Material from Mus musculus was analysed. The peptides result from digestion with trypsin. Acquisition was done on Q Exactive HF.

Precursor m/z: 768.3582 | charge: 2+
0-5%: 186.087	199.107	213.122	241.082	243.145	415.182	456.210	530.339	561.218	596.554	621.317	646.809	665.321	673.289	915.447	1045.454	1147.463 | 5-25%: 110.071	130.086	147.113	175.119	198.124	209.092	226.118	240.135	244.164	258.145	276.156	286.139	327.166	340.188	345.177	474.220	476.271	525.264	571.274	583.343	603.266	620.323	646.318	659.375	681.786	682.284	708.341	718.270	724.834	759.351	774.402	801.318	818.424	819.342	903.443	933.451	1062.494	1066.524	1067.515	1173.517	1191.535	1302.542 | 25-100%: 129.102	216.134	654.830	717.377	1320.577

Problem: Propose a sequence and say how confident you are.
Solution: SKEEEDTPGSSLEK - near certain

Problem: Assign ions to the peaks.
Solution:
* 147.113 = y1
* 276.156 = y2
* 476.271 = y4
* 620.323 = y6
* 717.377 = y7
* 818.424 = y8
* 933.451 = y9
* 1062.494 = y10
* 1191.535 = y11
* 1320.577 = y12
* 724.834 = y13++
* 216.134 = b2
* 345.177 = b3
* 474.220 = b4
* 603.266 = b5
* 819.342 = b7
* 129.102 = y1-H2O
* 130.086 = y1-NH3
* 258.145 = y2-H2O
* 915.447 = y9-H2O
* 1173.517 = y11-H2O
* 198.124 = b2-H2O
* 199.107 = b2-NH3
* 327.166 = b3-H2O
* 456.210 = b4-H2O
* 801.318 = b7-H2O
* 759.351 = p-H2O++
* 571.274 = int(PGSSLE)

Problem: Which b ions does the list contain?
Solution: b2, b3, b4, b5 and b7.

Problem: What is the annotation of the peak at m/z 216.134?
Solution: Assignment for m/z 216.134: b2, i.e. the first 2 residues (SK), charge 1+.

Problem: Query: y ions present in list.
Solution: y1, y2, y4, y6, y7, y8, y9, y10, y11, y12 and y13.

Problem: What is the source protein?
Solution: Supervillin (Svil, Q8K4L3), residues 56 to 69.